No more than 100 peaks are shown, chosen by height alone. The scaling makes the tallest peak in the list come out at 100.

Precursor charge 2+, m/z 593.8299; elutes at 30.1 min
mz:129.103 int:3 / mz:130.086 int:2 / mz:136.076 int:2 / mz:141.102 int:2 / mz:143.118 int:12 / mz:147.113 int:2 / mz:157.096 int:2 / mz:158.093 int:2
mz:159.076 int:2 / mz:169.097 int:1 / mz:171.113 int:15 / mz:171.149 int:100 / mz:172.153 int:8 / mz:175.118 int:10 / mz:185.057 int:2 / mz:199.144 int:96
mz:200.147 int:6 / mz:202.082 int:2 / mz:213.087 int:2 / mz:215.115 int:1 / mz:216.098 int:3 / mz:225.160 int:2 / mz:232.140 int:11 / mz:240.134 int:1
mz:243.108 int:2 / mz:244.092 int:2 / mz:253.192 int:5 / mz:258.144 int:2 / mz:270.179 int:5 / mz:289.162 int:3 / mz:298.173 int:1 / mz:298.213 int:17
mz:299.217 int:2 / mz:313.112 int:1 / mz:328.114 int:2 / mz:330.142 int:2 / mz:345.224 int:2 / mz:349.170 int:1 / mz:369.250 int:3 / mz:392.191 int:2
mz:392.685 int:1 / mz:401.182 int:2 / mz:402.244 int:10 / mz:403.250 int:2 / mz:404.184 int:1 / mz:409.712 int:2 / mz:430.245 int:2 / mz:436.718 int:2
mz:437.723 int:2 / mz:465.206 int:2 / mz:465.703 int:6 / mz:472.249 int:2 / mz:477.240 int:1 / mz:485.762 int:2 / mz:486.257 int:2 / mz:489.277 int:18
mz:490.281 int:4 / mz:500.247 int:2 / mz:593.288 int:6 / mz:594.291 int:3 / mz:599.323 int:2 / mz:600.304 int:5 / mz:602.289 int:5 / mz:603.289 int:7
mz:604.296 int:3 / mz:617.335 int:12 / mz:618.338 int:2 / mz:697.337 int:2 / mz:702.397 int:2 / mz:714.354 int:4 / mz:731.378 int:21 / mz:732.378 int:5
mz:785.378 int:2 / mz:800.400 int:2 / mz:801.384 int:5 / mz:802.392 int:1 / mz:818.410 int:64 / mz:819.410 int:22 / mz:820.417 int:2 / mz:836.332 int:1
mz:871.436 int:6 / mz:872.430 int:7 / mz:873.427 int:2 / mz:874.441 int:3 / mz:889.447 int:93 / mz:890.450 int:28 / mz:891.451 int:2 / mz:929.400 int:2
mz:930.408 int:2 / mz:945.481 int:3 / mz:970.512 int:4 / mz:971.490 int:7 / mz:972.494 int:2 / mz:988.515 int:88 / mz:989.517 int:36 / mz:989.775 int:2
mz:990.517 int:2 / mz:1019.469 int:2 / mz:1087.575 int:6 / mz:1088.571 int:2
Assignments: y1 (175.118), y2 (232.140), y3 (345.224), y4 (402.244), y5 (489.277), y6 (617.335), y7 (731.378), y8 (818.410), y8(2+) (409.712), y9 (889.447), y10 (988.515), y11 (1087.575), b2 (199.144), b3 (298.213), b4 (369.250), y1-NH3 (158.093), y2-NH3 (215.115), y5-NH3 (472.249), y6-H2O (599.323), y6-NH3 (600.304), y7-NH3 (714.354), y8-H2O (800.400), y8-NH3 (801.384), y9-H2O (871.436), y9-NH3(2+) (436.718), y10-H2O (970.512), y10-NH3 (971.490), a2 (171.149), int VA-CO (143.118), int AS (159.076), int VA (171.113), int SN (202.082), int QS (216.098), int VAS-H2O (240.134), int NQ (243.108), int VAS (258.144), int VVA (270.179), int SNQ (330.142), a2 isotope (172.153), b2 isotope (200.147), b3 isotope (299.217), y4 isotope (403.250), y5 isotope (490.281), y6 isotope (618.338), y7 isotope (732.378), y8-NH3 isotope (802.392), y8 isotope (819.410), y8 2nd isotope (820.417), y9 isotope (890.450), y9 2nd isotope (891.451), y10-NH3 isotope (972.494), y10 isotope (989.517), y10 2nd isotope (990.517), y11 isotope (1088.571)
Best hit: VVVASNQSGIGR
Conf.: secure, 99%
Modified residues: none | Chemical formula: C49H87N17O17 | Monoisotopic mass: 1185.6466 Da | Bond coverage: 11 of 11 | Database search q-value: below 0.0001 | Protein match: D,D-heptose 1,7-bisphosphate phosphatase (gmhB, Q1LR95) | Protein positions: 51-62 | Observed mass: 1185.645 Da | Residues the ladder does not order: none

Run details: Sample species: Cupriavidus metallidurans CH34. Experimental condition: medium: Tris-buffered mineral salt medium with sodium gluconate. Enzyme used for proteolysis: trypsin. Instrument = Orbitrap Exploris 480; fragmentation = HCD.